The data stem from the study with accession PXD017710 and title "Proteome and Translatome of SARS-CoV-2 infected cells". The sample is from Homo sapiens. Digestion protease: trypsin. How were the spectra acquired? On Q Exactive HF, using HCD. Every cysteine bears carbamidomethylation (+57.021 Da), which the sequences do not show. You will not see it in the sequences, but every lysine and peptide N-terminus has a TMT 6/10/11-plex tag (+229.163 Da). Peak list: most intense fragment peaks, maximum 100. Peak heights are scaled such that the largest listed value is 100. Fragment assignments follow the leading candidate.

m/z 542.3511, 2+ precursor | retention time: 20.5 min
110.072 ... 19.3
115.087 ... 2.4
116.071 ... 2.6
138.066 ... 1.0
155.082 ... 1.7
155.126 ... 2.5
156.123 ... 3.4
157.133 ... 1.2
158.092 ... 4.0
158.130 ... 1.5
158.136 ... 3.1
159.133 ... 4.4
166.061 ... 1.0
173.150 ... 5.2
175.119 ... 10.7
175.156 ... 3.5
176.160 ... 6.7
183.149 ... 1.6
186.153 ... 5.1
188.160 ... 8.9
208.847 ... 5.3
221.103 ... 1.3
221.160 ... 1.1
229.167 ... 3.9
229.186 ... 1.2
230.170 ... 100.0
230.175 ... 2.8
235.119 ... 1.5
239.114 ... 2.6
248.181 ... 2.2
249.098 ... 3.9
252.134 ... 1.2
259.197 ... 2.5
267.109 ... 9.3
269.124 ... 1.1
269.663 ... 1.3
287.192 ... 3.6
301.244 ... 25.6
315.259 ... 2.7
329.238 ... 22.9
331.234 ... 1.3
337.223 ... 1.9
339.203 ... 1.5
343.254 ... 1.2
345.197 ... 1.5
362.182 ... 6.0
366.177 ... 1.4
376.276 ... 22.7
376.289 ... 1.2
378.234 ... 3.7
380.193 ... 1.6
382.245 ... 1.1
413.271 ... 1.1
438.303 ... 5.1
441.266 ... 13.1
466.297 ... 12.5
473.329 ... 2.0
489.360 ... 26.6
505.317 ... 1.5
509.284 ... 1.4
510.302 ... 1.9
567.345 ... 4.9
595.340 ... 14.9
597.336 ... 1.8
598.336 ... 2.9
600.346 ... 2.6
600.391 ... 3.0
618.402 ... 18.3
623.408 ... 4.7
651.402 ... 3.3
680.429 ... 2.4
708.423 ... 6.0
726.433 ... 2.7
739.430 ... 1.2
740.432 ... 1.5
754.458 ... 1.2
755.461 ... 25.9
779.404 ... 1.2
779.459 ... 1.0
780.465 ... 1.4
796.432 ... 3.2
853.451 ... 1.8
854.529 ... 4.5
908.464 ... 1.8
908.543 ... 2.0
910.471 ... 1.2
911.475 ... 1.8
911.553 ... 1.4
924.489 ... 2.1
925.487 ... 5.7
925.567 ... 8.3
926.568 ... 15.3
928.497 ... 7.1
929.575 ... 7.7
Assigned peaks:
376.276	y(1) +K
489.360	y(2) +I
287.192	b(1) +G
441.266	b(3) +PG
595.340	b(5) +PG
708.423	b(6) +I
259.197	a(1)
413.271	a(3)
567.345	a(5)
680.429	a(6)
230.170	tag ion
Matches: {"GPGPGIK": "75%", "something unlisted": "25%"}
Neutral mass: 1082.688 Da